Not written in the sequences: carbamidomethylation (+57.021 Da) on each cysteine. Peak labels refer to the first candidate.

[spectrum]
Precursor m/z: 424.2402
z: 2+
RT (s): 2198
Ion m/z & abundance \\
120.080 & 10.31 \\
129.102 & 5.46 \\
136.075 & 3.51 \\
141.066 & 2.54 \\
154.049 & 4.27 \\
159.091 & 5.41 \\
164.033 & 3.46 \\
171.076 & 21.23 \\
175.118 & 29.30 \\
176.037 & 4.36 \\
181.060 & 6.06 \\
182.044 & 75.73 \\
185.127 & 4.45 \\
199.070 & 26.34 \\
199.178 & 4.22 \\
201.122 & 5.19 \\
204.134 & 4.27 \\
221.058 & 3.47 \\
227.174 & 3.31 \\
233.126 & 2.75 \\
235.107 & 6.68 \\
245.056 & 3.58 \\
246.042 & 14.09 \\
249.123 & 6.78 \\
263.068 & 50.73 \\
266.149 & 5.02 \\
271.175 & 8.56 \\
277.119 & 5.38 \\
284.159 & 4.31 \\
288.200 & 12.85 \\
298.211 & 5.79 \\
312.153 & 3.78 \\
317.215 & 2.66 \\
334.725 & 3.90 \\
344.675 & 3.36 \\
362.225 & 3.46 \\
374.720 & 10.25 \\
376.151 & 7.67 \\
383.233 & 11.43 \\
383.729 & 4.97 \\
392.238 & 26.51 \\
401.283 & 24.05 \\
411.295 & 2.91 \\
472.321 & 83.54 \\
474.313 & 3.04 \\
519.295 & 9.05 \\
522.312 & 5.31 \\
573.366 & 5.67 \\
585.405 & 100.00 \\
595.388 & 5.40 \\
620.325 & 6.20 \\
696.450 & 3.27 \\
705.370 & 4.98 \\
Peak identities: 175.118 y1 +R; 288.200 y2 +L; 401.283 y3 +I; 472.321 y4 +A; 585.405 y5 +L; 263.068 b2 +DM[Oxidation]; 376.151 b3 +L; 271.175 y2-17; 199.070 b2-64; 245.056 b2-18; 312.153 b3-64; 392.238 p-64^2; 185.127 internal LA; 199.178 internal IL-28; 227.174 internal IL; 298.211 internal LAI; 411.295 internal LAIL
Hits:
#1 DM[Oxidation]LAILR: very high
Modified residues: oxidation on M2 | Molecular formula: C36H66N10O11S | Calculated mass: 846.4633 Da | Error: +3.0 ppm | Matched intensity: 58% | Bond coverage: 5 of 6 | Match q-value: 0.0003 | From protein: RTP1_C1 domain-containing protein (ekl-6, Q22528) | Residues: 904-910 | Taxon: Caenorhabditis elegans | Precursor neutral mass: 846.466 Da | Residues whose order the peaks leave open: D1-M2

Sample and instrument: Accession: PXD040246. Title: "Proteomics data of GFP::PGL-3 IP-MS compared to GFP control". The origin of the sample is Caenorhabditis elegans. Sample conditions: material: embryos; treatment: heat stress (26 °C); extract: GFP-Trap immunoprecipitation. Proteins were proteolysed with trypsin. Instrument = Orbitrap Exploris 480; fragmentation = HCD.